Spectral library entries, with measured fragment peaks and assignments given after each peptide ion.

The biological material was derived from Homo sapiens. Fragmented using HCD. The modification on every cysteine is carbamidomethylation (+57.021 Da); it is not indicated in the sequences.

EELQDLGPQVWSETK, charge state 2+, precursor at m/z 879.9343
(110.072 m/z, 40)
(120.081 m/z, 111)
(129.103 m/z, 168) <y1-18>
(130.065 m/z, 33)
(136.076 m/z, 115)
(147.113 m/z, 113) <y1>
(159.078 m/z, 40)
(159.092 m/z, 58) <Imm-W>
(169.097 m/z, 29)
(170.060 m/z, 28)
(175.120 m/z, 57)
(186.125 m/z, 154)
(187.073 m/z, 32)
(201.123 m/z, 36)
(213.089 m/z, 33)
(214.119 m/z, 203)
(215.140 m/z, 39)
(225.124 m/z, 29)
(226.120 m/z, 106) <PQ internal>
(227.104 m/z, 43)
(231.098 m/z, 33) <a2>
(240.135 m/z, 28)
(241.082 m/z, 42) <b2-18>
(242.151 m/z, 147) <LQ internal>
(244.093 m/z, 108) <QD internal>
(248.162 m/z, 49) <y2>
(249.125 m/z, 30)
(251.152 m/z, 56)
(259.094 m/z, 212) <b2>
(260.108 m/z, 37)
(277.120 m/z, 34)
(283.145 m/z, 36)
(296.195 m/z, 31)
(326.174 m/z, 53)
(327.205 m/z, 183)
(339.204 m/z, 56)
(341.150 m/z, 30)
(342.205 m/z, 44)
(354.168 m/z, 140) <b3-18>
(357.178 m/z, 290) <LQD internal>
(371.196 m/z, 39) <ELQ internal>
(372.176 m/z, 91) <b3>
(398.220 m/z, 129)
(438.274 m/z, 61)
(454.229 m/z, 34)
(464.237 m/z, 255) <y4>
(468.210 m/z, 36)
(487.207 m/z, 31)
(536.281 m/z, 32)
(554.295 m/z, 29)
(579.240 m/z, 38)
(597.253 m/z, 282) <b5-18>
(600.292 m/z, 35)
(615.268 m/z, 146) <b5>
(627.856 m/z, 47)
(650.317 m/z, 361) <y5>
(665.352 m/z, 39)
(683.342 m/z, 51)
(688.335 m/z, 50)
(710.342 m/z, 38) <b6-18>
(719.416 m/z, 37)
(722.380 m/z, 32)
(728.341 m/z, 55) <b6>
(733.366 m/z, 32)
(744.880 m/z, 37)
(749.388 m/z, 127) <y6>
(749.878 m/z, 107)
(766.380 m/z, 33)
(797.390 m/z, 36)
(821.405 m/z, 115)
(822.396 m/z, 244)
(860.417 m/z, 40) <y7-17>
(861.411 m/z, 56)
(862.414 m/z, 123)
(870.928 m/z, 39) <p-18(2+)>
(871.435 m/z, 51) <p-17(2+)>
(871.943 m/z, 100) <p-17(2+)+i>
(974.494 m/z, 461) <y8>
(1008.514 m/z, 39)
(1013.510 m/z, 35) <y9-18>
(1031.521 m/z, 1000) <y9>
(1040.540 m/z, 141)
(1043.512 m/z, 45)
(1081.530 m/z, 204)
(1082.525 m/z, 206)
(1109.574 m/z, 93)
(1141.549 m/z, 40)
(1144.609 m/z, 245) <y10>
(1145.598 m/z, 152)
(1146.616 m/z, 45)
(1188.100 m/z, 47)
(1188.586 m/z, 55)
(1232.583 m/z, 43)
(1259.636 m/z, 382) <y11>
(1359.758 m/z, 103)
(1387.697 m/z, 43) <y12>
(1388.699 m/z, 46) <y12+i>
(1641.813 m/z, 41)
(1642.806 m/z, 146)
(1645.763 m/z, 36)
ID confidence: 0.99

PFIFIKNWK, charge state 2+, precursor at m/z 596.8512
(110.072 m/z, 241)
(120.082 m/z, 820) <Imm-F>
(129.103 m/z, 728) <y1-18>
(130.066 m/z, 68)
(130.086 m/z, 180) <y1-17>
(136.076 m/z, 644)
(143.119 m/z, 442)
(147.113 m/z, 378) <y1>
(155.082 m/z, 91)
(159.078 m/z, 61)
(159.092 m/z, 283) <Imm-W>
(169.098 m/z, 51)
(169.134 m/z, 152)
(171.114 m/z, 243)
(173.093 m/z, 299)
(173.129 m/z, 182)
(175.120 m/z, 207)
(185.129 m/z, 54)
(185.165 m/z, 65)
(187.072 m/z, 51)
(187.145 m/z, 371)
(189.088 m/z, 51)
(197.130 m/z, 237)
(199.182 m/z, 305)
(201.088 m/z, 186)
(201.124 m/z, 266)
(211.145 m/z, 53)
(215.140 m/z, 261)
(217.135 m/z, 809) <a2>
(223.108 m/z, 92)
(225.125 m/z, 64)
(226.082 m/z, 53)
(226.119 m/z, 52)
(227.103 m/z, 58)
(227.177 m/z, 91)
(228.136 m/z, 66)
(233.166 m/z, 224)
(234.125 m/z, 50)
(234.145 m/z, 116)
(235.146 m/z, 151)
(242.188 m/z, 56)
(243.136 m/z, 71)
(245.130 m/z, 1000) <b2>
(249.124 m/z, 63)
(251.151 m/z, 87)
(259.093 m/z, 89)
(261.162 m/z, 146)
(276.169 m/z, 55)
(310.214 m/z, 56)
(333.194 m/z, 127) <y2>
(347.230 m/z, 162)
(354.168 m/z, 86)
(358.215 m/z, 375) <b3>
(399.206 m/z, 59)
(447.237 m/z, 184) <y3>
(474.789 m/z, 145) <y7(2+)>
(483.212 m/z, 61)
(505.284 m/z, 184) <b4>
(543.354 m/z, 313)
(548.322 m/z, 167) <y8(2+)>
(559.271 m/z, 52)
(568.809 m/z, 52)
(575.331 m/z, 162) <y4>
(588.333 m/z, 52) <p-17(2+)>
(590.333 m/z, 64)
(640.382 m/z, 63)
(646.369 m/z, 59)
(650.850 m/z, 58)
(654.883 m/z, 64)
(656.435 m/z, 56)
(659.878 m/z, 170)
(688.409 m/z, 246) <y5>
(700.878 m/z, 82)
(701.382 m/z, 342)
(701.897 m/z, 125)
(723.407 m/z, 81)
(755.386 m/z, 61)
(757.414 m/z, 61)
(759.885 m/z, 69)
(760.383 m/z, 84)
(772.931 m/z, 67)
(780.449 m/z, 67)
(781.419 m/z, 69)
(793.452 m/z, 88)
(794.913 m/z, 54)
(800.456 m/z, 152)
(807.941 m/z, 81)
(808.451 m/z, 257)
(810.439 m/z, 54)
(818.445 m/z, 76)
(819.415 m/z, 58)
(833.430 m/z, 58)
(835.484 m/z, 736) <y6>
(929.504 m/z, 90)
(931.541 m/z, 82) <y7-17>
(948.571 m/z, 648) <y7>
(1095.643 m/z, 74) <y8>
(1096.646 m/z, 77) <y8+i>
(1129.566 m/z, 62)
(1130.553 m/z, 71)
ID confidence: 0.99

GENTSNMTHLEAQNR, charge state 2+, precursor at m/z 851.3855
(124.377 m/z, 10)
(143.082 m/z, 12)
(159.077 m/z, 27) <a2>
(171.077 m/z, 20)
(173.799 m/z, 11)
(175.120 m/z, 93) <y1>
(187.072 m/z, 107) <b2>
(216.099 m/z, 57) <NT internal>
(260.629 m/z, 12)
(272.135 m/z, 28) <y2-17>
(289.163 m/z, 100) <y2>
(301.114 m/z, 79) <b3>
(327.130 m/z, 17)
(357.141 m/z, 26)
(384.151 m/z, 32) <b4-18>
(393.235 m/z, 17)
(402.163 m/z, 86) <b4>
(407.627 m/z, 16)
(417.222 m/z, 91) <y3>
(434.228 m/z, 19) <y7(2+)>
(436.149 m/z, 18)
(453.171 m/z, 24)
(471.183 m/z, 32) <b5-18>
(487.262 m/z, 17)
(488.259 m/z, 449) <y4>
(489.196 m/z, 26) <b5>
(568.205 m/z, 61)
(585.235 m/z, 19) <b6-18>
(586.219 m/z, 20) <b6-17>
(607.297 m/z, 127) <y10(2+)>
(617.302 m/z, 493) <y5>
(650.811 m/z, 156) <y11(2+)>
(692.331 m/z, 20) <y12-18(2+)>
(692.831 m/z, 22) <y12-18(2+)+i>
(701.338 m/z, 154) <y12(2+)>
(717.253 m/z, 64) <b7-17>
(718.267 m/z, 20)
(727.821 m/z, 20)
(730.387 m/z, 460) <y6>
(734.278 m/z, 34) <b7>
(749.341 m/z, 20) <y13-18(2+)>
(749.842 m/z, 133) <y13-17(2+)>
(758.353 m/z, 224) <y13(2+)>
(799.970 m/z, 21)
(800.297 m/z, 31)
(811.861 m/z, 25)
(817.317 m/z, 20) <b8-18>
(818.306 m/z, 32) <b8-17>
(820.375 m/z, 25)
(820.870 m/z, 32)
(823.382 m/z, 28)
(825.364 m/z, 32)
(828.361 m/z, 35)
(829.370 m/z, 85)
(833.380 m/z, 33)
(833.865 m/z, 128)
(834.373 m/z, 185)
(835.338 m/z, 59) <b8>
(842.382 m/z, 282) <p-18(2+)>
(842.877 m/z, 1000) <p-17(2+)>
(854.369 m/z, 23)
(867.446 m/z, 675) <y7>
(927.374 m/z, 22)
(944.394 m/z, 29) <a9>
(954.378 m/z, 78) <b9-18>
(968.494 m/z, 559) <y8>
(972.385 m/z, 160) <b9>
(1028.468 m/z, 24)
(1057.470 m/z, 54)
(1068.439 m/z, 25) <b10-17>
(1085.474 m/z, 185) <b10>
(1099.538 m/z, 229) <y9>
(1196.556 m/z, 32) <y10-17>
(1213.582 m/z, 230) <y10>
(1214.545 m/z, 286)
(1285.571 m/z, 76)
(1300.615 m/z, 242) <y11>
(1401.665 m/z, 67) <y12>
(1413.615 m/z, 23) <b13>
(1527.649 m/z, 23) <b14>
ID confidence: 0.99

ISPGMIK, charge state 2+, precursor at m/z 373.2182
(111.045 m/z, 14)
(125.108 m/z, 82)
(127.087 m/z, 29)
(128.107 m/z, 97)
(129.103 m/z, 232) <y1-18>
(130.087 m/z, 144) <y1-17>
(138.092 m/z, 15)
(147.113 m/z, 214) <y1>
(155.082 m/z, 451)
(155.118 m/z, 68)
(156.102 m/z, 15)
(157.098 m/z, 22)
(161.075 m/z, 18)
(167.082 m/z, 13)
(173.129 m/z, 921) <a2>
(185.092 m/z, 16)
(189.070 m/z, 27)
(199.181 m/z, 20)
(201.124 m/z, 413) <b2>
(217.137 m/z, 69)
(224.103 m/z, 23) <SPG-18 internal>
(241.101 m/z, 28)
(242.114 m/z, 62) <SPG internal>
(242.187 m/z, 75) <y2-18>
(245.132 m/z, 24)
(252.099 m/z, 14)
(258.128 m/z, 97)
(260.197 m/z, 264) <y2>
(263.143 m/z, 19)
(267.000 m/z, 13)
(268.000 m/z, 16)
(268.975 m/z, 47)
(269.979 m/z, 50)
(270.977 m/z, 130)
(273.160 m/z, 138) <y5(2+)>
(285.010 m/z, 258)
(286.011 m/z, 300)
(286.123 m/z, 1000) <PGM internal>
(287.008 m/z, 676)
(288.120 m/z, 17)
(297.158 m/z, 32)
(302.153 m/z, 21) <GMI internal>
(323.209 m/z, 21)
(341.037 m/z, 23)
(345.160 m/z, 31)
(355.071 m/z, 85)
(355.141 m/z, 30)
(356.071 m/z, 121)
(357.069 m/z, 482)
(371.212 m/z, 506)
(383.139 m/z, 16)
(391.238 m/z, 107) <y3>
(399.207 m/z, 284) <PGMI internal>
(417.218 m/z, 76)
(448.260 m/z, 411) <y4>
(458.246 m/z, 47) <a5>
(468.230 m/z, 24) <b5-18>
(486.239 m/z, 57) <b5>
(519.292 m/z, 29)
(527.305 m/z, 61)
(545.313 m/z, 844) <y5>
(614.335 m/z, 31) <y6-18>
(632.345 m/z, 275) <y6>
(634.344 m/z, 13)
(642.332 m/z, 28)
ID confidence: 0.99

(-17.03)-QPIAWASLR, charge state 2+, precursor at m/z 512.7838
(110.902 m/z, 16)
(111.045 m/z, 20)
(129.055 m/z, 17)
(132.081 m/z, 15)
(157.134 m/z, 32) <IA-28 internal>
(159.092 m/z, 132) <Imm-W>
(173.127 m/z, 15) <SL-28 internal>
(175.119 m/z, 184) <y1>
(175.134 m/z, 15)
(181.098 m/z, 81) <a2>
(185.129 m/z, 30) <IA internal>
(187.087 m/z, 22)
(201.124 m/z, 22) <SL internal>
(209.093 m/z, 82) <b2>
(211.034 m/z, 10)
(212.616 m/z, 14)
(230.129 m/z, 18) <AW-28 internal>
(254.149 m/z, 15)
(258.124 m/z, 64) <AW internal>
(270.310 m/z, 12)
(271.177 m/z, 33) <y2-17>
(288.204 m/z, 57) <y2>
(290.538 m/z, 13)
(294.182 m/z, 420) <a3>
(308.166 m/z, 59) <y5-17(2+)>
(322.178 m/z, 107) <b3>
(334.459 m/z, 14)
(348.190 m/z, 18)
(365.219 m/z, 104) <a4>
(375.236 m/z, 225) <y3>
(393.213 m/z, 186) <b4>
(428.261 m/z, 59) <y4-18>
(429.249 m/z, 57) <y4-17>
(446.273 m/z, 1000) <y4>
(573.454 m/z, 16)
(579.293 m/z, 92) <b5>
(585.348 m/z, 17)
(632.353 m/z, 520) <y5>
(650.332 m/z, 21) <b6>
(703.392 m/z, 247) <y6>
(816.473 m/z, 53) <y7>
(925.694 m/z, 16)
ID confidence: 0.99